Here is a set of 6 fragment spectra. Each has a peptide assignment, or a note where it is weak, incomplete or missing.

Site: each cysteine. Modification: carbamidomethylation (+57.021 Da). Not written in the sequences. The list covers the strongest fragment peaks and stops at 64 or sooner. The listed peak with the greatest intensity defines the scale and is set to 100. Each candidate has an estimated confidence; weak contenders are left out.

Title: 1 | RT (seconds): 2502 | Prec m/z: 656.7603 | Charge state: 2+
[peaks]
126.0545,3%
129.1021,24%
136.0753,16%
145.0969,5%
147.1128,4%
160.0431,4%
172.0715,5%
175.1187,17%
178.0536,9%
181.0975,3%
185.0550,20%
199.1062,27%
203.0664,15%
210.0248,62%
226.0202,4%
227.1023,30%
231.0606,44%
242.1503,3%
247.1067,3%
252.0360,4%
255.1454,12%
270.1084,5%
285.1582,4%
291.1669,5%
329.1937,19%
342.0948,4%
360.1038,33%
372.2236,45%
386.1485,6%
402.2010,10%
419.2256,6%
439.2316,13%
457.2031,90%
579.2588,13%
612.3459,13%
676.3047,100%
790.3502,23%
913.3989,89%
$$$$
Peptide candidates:
#1 DDEYNPCQGSK, 99%
Fragment ions:
| m/z | ion |
|---|---|
| 129.1021 | y1-H2O |
| 136.0753 | imm. Y |
| 147.1128 | y1 |
| 203.0664 | a2 |
| 231.0606 | b2 |
| 291.1669 | y3 |
| 342.0948 | b3-H2O |
| 360.1038 | b3 |
| 386.1485 | int(PCQ) |
| 402.2010 | y4-NH3 |
| 419.2256 | y4 |
| 579.2588 | y5 |
| 676.3047 | y6 |
| 790.3502 | y7 |

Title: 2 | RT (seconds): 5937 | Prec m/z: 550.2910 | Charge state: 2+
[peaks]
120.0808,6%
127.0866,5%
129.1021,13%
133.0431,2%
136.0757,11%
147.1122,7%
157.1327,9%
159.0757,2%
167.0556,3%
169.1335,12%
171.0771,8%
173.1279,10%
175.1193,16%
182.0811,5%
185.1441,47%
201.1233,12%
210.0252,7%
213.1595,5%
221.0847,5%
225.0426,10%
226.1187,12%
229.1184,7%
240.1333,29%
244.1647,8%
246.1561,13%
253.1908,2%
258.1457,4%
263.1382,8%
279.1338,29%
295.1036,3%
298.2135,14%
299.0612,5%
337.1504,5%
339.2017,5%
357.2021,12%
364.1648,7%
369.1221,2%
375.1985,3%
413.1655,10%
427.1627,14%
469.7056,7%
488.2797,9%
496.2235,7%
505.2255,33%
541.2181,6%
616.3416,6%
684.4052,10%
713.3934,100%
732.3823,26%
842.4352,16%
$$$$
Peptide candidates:
#1 GTVEPQLEAR, 99%
Fragment ions:
| m/z | ion |
|---|---|
| 159.0757 | b2 |
| 175.1193 | y1 |
| 240.1333 | b3-H2O |
| 246.1561 | y2 |
| 258.1457 | b3 |
| 339.2017 | int(PQL) |
| 357.2021 | y6²⁺ |
| 375.1985 | y3 |
| 488.2797 | y4 |
| 616.3416 | y5 |
| 713.3934 | y6 |
| 842.4352 | y7 |

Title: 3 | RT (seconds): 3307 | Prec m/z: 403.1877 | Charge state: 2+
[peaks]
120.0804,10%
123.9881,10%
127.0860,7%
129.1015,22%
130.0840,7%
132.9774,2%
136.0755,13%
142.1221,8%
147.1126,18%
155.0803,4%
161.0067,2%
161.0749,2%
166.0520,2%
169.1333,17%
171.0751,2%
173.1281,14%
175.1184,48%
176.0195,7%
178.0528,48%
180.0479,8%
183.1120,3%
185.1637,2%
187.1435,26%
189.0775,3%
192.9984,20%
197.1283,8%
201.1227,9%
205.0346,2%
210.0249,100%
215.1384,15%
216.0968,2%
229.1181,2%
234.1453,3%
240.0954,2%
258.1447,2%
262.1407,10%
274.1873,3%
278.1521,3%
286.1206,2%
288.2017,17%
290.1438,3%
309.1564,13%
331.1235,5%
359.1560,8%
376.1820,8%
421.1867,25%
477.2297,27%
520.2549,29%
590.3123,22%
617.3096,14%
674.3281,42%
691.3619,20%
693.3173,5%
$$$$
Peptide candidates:
#1 MGPVMDR, 99%
Fragment ions:
| m/z | ion |
|---|---|
| 161.0749 | a2 |
| 175.1184 | y1 |
| 286.1206 | b3 |
| 290.1438 | y2 |
| 309.1564 | y5²⁺ |
| 421.1867 | y3 |
| 520.2549 | y4 |
| 617.3096 | y5 |
| 674.3281 | y6 |

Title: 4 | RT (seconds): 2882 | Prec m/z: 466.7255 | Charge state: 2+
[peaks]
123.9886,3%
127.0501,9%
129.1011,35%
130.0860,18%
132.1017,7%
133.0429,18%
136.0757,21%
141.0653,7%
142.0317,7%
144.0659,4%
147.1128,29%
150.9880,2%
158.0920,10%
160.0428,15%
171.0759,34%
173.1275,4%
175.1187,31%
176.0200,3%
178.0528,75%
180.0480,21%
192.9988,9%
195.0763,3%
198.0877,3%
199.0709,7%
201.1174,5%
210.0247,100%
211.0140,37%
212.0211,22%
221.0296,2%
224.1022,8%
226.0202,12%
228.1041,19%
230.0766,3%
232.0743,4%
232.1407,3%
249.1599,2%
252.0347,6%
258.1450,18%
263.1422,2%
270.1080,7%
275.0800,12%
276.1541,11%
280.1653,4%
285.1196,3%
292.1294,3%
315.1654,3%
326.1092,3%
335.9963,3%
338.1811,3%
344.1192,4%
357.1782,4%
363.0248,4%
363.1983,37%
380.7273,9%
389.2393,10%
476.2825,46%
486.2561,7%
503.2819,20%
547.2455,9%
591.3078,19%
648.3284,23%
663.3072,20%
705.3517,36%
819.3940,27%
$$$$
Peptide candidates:
#1 [Acetyl]-AGGGGDLSTR, 99%
Fragment ions:
| m/z | ion |
|---|---|
| 158.0920 | y1-NH3 |
| 171.0759 | b2 |
| 175.1187 | y1 |
| 230.0766 | int(GGD) |
| 285.1196 | b4 |
| 363.1983 | y3 |
| 476.2825 | y4 |
| 591.3078 | y5 |
| 648.3284 | y6 |
| 705.3517 | y7 |
| 819.3940 | y9 |

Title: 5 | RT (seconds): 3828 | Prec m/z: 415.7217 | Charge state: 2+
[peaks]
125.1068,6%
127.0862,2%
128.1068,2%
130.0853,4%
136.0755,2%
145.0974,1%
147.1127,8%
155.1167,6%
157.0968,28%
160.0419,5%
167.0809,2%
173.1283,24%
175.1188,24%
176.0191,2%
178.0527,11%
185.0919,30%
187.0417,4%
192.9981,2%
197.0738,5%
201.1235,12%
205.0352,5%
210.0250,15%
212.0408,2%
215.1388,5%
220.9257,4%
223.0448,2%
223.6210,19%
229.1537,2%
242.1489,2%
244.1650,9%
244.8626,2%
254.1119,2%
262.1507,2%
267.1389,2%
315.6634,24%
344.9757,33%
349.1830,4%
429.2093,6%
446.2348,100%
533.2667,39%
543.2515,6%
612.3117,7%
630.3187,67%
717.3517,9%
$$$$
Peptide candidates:
#1 LSPSPSSR, 99%
Fragment ions:
| m/z | ion |
|---|---|
| 157.0968 | int(SP-CO) |
| 167.0809 | int(SP-H2O) |
| 173.1283 | a2 |
| 175.1188 | y1 |
| 185.0919 | int(SP) |
| 201.1235 | b2 |
| 223.6210 | y4²⁺ |
| 262.1507 | y2 |
| 267.1389 | y5²⁺ |
| 315.6634 | y6²⁺ |
| 349.1830 | y3 |
| 429.2093 | y4-NH3 |
| 446.2348 | y4 |
| 533.2667 | y5 |
| 612.3117 | y6-H2O |
| 630.3187 | y6 |
| 717.3517 | y7 |

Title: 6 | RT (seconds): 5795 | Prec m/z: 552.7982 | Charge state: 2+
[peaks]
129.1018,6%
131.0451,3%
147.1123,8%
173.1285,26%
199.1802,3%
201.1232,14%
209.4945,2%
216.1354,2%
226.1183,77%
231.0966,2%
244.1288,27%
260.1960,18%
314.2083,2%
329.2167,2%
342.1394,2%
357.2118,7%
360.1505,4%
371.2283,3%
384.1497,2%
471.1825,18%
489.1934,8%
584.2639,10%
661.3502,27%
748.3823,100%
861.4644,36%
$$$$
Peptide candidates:
#1 KDIVEASSQK, 50%
Fragment ions:
| m/z | ion |
|---|---|
| 129.1018 | y1-H2O |
| 147.1123 | y1 |
| 216.1354 | a2 |
| 226.1183 | b2-H2O |
| 244.1288 | b2 |
| 329.2167 | a3 |
| 357.2118 | b3 |
| 748.3823 | y7 |
| 861.4644 | y8 |

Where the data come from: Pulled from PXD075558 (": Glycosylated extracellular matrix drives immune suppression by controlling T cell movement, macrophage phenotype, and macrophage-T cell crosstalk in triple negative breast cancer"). Source species: Homo sapiens. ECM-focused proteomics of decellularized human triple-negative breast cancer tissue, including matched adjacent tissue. The protease here was trypsin. Acquisition instrument: Q Exactive.